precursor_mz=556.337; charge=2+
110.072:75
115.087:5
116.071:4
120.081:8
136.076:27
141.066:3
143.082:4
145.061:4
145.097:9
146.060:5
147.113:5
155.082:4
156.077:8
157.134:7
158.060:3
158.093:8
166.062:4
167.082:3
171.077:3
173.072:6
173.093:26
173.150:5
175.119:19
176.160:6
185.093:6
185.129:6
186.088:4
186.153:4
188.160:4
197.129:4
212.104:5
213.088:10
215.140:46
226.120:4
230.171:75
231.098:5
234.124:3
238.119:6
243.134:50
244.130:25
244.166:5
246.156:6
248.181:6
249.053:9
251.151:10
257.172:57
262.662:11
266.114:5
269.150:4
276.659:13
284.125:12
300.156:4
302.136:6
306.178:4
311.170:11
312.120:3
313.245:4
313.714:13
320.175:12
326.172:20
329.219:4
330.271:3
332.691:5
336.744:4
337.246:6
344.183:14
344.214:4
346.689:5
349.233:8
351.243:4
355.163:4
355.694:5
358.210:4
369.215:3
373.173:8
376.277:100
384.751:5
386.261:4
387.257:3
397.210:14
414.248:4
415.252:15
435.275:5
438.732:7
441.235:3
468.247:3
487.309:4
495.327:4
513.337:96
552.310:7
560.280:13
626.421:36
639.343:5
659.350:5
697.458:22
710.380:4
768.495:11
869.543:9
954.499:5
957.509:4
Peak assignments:
376.277 y1 +K(tmt)
513.337 y2 +H
626.421 y3 +L
697.458 y4 +A
349.233 y4²⁺
768.495 y5 +A
384.751 y5²⁺
869.543 y6 +T
435.275 y6²⁺
243.134 b2 +LE
344.183 b3 +T
495.327 y2-H2O
326.172 b3-H2O
397.210 b4-H2O
468.247 b5-H2O
215.140 a2
115.087 internal-AA-CO
143.082 internal-AA
145.097 internal-TA-CO
155.082 internal-TA-H2O
157.134 internal-AL-CO
173.093 internal-TA
185.129 internal-AL
213.088 internal-ET-H2O
226.120 internal-TAA-H2O
231.098 internal-ET
244.130 internal-TAA
251.151 internal-LH
284.125 internal-ETA-H2O
302.136 internal-ETA
373.173 internal-ETAA
110.072 imm H
230.171 intact tag
Suggested sequence: LETAALHK(tmt)
Reliability: firm
Mods: a TMT 6/10/11-plex tag on K8 | Molecular formula: C47[13C]4H87N12[15N]O14 | Theoretical neutral mass: 1110.6600 Da | Explained intensity: 62% | Backbone bonds with an ion: 6 of 7 | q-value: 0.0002 | Taxon: Drosophila melanogaster | Residues whose order the peaks leave open: L1-E2

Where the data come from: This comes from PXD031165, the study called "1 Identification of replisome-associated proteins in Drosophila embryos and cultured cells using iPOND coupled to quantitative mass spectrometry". The sample was obtained from Drosophila melanogaster. Enzymatic digestion was performed using trypsin. Fragmentation technique: HCD.